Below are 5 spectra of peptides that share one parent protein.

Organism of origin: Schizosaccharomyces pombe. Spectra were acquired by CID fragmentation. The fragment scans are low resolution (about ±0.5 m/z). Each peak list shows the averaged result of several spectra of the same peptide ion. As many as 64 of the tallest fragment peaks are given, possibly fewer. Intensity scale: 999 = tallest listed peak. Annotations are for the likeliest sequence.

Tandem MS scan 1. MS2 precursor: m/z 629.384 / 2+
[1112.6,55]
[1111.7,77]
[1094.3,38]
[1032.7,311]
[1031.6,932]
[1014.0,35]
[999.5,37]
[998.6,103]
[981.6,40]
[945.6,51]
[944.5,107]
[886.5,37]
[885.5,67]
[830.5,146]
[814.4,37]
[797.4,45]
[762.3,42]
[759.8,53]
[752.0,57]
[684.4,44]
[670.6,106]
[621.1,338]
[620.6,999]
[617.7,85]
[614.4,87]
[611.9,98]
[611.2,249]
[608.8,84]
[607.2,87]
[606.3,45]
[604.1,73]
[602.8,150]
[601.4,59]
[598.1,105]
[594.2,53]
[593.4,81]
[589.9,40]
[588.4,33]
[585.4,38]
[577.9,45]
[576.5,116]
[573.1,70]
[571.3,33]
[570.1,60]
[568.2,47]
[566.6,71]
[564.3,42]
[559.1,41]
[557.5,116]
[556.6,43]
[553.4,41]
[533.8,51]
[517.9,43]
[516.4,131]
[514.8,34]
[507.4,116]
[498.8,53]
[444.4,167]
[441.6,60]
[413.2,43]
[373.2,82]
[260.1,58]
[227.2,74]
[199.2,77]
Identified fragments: 260.1 -> y2 +LK | 373.2 -> y3 +L | 444.4 -> y4 +A | 557.5 -> y5 +I | 670.6 -> y6 +I | 830.5 -> y7 +C[+57.0215] | 944.5 -> y8 +N | 1031.6 -> y9 +S | 516.4 -> y9^2 | 227.2 -> b2 +LL | 588.4 -> b5 +SNC[+57.0215] | 814.4 -> b7 +II | 885.5 -> b8 +A | 998.6 -> b9 +L | 1111.7 -> b10 +L | 507.4 -> y9-H2O^2 | 684.4 -> b6-NH3 | 797.4 -> b7-NH3 | 981.6 -> b9-NH3 | 199.2 -> a2 | 620.6 -> p-H2O^2 | 886.5 -> b8 isotope | 945.6 -> y8 isotope | 999.5 -> b9 isotope | 1032.7 -> y9 isotope | 1112.6 -> b10 isotope
Plausible peptides:
1. LLSNC[+57.0215]IIALLK (prob. 99%)

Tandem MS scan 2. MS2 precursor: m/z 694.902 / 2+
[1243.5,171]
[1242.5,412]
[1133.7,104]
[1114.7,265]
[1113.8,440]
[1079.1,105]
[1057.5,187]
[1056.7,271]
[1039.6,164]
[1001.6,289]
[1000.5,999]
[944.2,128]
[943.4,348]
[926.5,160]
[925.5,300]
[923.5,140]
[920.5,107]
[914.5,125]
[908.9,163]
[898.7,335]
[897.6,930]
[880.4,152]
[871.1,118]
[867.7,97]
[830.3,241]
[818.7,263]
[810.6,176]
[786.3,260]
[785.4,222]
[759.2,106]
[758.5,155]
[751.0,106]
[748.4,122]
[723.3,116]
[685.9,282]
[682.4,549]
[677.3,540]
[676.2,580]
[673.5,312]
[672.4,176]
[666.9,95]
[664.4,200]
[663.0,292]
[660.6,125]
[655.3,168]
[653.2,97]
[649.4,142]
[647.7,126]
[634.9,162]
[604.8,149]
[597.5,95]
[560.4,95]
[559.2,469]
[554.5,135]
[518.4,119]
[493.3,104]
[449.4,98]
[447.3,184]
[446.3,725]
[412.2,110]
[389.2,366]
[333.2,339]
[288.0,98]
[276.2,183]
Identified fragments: 333.2 -> y2 +WK | 446.3 -> y3 +L | 559.2 -> y4 +I | 672.4 -> y5 +L | 785.4 -> y6 +L | 1000.5 -> y8 +SQ | 1113.8 -> y9 +L | 276.2 -> b2 +M[+15.9949]Q | 389.2 -> b3 +L | 830.3 -> b7 | 943.4 -> b8 +I | 1056.7 -> b9 +L | 1242.5 -> b10 +W | 655.3 -> y5-NH3 | 925.5 -> b8-H2O | 685.9 -> p-H2O^2 | 447.3 -> y3 isotope | 926.5 -> b8-H2O isotope | 1001.6 -> y8 isotope | 1057.5 -> b9 isotope | 1114.7 -> y9 isotope | 1243.5 -> b10 isotope
Plausible peptides:
1. M[+15.9949]QLSQLLILWK (prob. 99%)

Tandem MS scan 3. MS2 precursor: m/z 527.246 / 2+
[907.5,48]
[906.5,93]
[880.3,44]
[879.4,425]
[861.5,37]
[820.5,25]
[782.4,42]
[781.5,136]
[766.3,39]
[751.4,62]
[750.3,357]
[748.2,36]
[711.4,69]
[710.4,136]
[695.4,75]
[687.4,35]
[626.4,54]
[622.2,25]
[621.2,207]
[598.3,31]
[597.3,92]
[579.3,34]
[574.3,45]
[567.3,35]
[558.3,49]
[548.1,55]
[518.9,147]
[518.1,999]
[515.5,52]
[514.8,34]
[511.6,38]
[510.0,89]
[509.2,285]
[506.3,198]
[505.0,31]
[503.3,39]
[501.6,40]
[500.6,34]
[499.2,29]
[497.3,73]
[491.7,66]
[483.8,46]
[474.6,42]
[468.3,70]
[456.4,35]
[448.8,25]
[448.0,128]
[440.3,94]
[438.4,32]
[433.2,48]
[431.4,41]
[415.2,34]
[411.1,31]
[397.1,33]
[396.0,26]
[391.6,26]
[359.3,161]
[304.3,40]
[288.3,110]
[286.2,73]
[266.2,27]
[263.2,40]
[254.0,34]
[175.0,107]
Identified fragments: 288.3 -> y2 +LR | 359.3 -> y3 +A | 506.3 -> y4 +F | 621.2 -> y5 +D | 750.3 -> y6 +E | 879.4 -> y7 +E | 440.3 -> y7^2 | 433.2 -> b4 | 548.1 -> b5 +D | 695.4 -> b6 +F | 766.3 -> b7 +A | 286.2 -> b3-H2O | 415.2 -> b4-H2O | 748.2 -> b7-H2O | 175.0 -> b2 or y1 | 518.1 -> p-H2O^2 | 622.2 -> y5 isotope | 751.4 -> y6 isotope | 880.3 -> y7 isotope
Plausible peptides:
1. SSEEDFALR (prob. 99%)

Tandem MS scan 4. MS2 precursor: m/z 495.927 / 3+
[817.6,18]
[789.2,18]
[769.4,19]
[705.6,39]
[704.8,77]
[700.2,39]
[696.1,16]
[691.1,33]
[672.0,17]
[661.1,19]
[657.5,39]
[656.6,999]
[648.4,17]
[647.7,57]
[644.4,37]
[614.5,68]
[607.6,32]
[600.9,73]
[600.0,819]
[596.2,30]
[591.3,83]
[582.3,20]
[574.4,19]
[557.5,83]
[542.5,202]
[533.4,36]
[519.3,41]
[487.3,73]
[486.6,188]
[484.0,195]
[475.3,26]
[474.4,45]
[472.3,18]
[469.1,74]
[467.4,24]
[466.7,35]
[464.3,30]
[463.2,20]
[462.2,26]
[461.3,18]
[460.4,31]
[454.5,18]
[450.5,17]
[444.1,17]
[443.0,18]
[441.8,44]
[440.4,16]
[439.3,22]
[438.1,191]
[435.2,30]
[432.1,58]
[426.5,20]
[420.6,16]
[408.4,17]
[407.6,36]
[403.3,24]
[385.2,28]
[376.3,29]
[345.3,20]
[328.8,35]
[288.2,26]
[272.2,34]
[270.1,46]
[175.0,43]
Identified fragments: 345.3 -> y3 +LGR | 432.1 -> y4 +S | 519.3 -> y5 +S | 441.8 -> y8^2 +LLH | 542.5 -> y10^2 +NS | 600.0 -> y11^2 +D | 438.1 -> y12^3 +I | 288.2 -> b3 +SSI | 484.0 -> b9^2 | 270.1 -> b3-H2O | 591.3 -> y11-NH3^2 or y11-H2O^2 | 656.6 -> y12^2 or b13^2
Plausible peptides:
1. SSIDNSLLHSSLGR (prob. 99%)

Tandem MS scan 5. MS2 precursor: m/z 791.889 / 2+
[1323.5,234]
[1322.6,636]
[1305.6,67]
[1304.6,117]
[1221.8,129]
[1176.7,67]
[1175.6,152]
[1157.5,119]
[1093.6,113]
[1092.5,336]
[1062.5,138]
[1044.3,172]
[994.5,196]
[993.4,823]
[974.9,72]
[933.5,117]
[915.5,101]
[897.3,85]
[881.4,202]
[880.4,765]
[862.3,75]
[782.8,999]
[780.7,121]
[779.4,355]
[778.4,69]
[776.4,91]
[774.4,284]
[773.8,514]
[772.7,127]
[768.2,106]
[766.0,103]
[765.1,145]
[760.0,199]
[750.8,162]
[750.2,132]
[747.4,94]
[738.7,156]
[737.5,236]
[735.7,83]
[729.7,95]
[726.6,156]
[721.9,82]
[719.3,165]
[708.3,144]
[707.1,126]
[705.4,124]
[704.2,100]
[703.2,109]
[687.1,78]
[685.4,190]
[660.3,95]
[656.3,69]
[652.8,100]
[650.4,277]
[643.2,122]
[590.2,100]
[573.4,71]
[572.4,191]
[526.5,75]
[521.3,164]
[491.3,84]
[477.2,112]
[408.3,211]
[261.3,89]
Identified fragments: 408.3 -> y3 +C[+57.0215]TK | 521.3 -> y4 +L | 650.4 -> y5 +E | 779.4 -> y6 +E | 880.4 -> y7 +T | 993.4 -> y8 +L | 1092.5 -> y9 +V | 1221.8 -> y10 +E | 1322.6 -> y11 +T | 735.7 -> y12^2 +M[+15.9949] | 261.3 -> b2 +IM[+15.9949] | 491.3 -> b4 +TE | 590.2 -> b5 +V | 703.2 -> b6 +L | 933.5 -> b8 +TE | 1062.5 -> b9 +E | 1175.6 -> b10 +L | 862.3 -> y7-H2O | 1304.6 -> y11-H2O | 572.4 -> b5-H2O | 685.4 -> b6-H2O | 915.5 -> b8-H2O | 1157.5 -> b10-H2O | 782.8 -> p-H2O^2 | 573.4 -> b5-H2O isotope | 881.4 -> y7 isotope | 994.5 -> y8 isotope | 1093.6 -> y9 isotope | 1176.7 -> b10 isotope | 1323.5 -> y11 isotope
Plausible peptides:
1. IM[+15.9949]TEVLTEELC[+57.0215]TK (prob. 99%)

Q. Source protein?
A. Pof6 interactor protein 1 (sip1, O42998).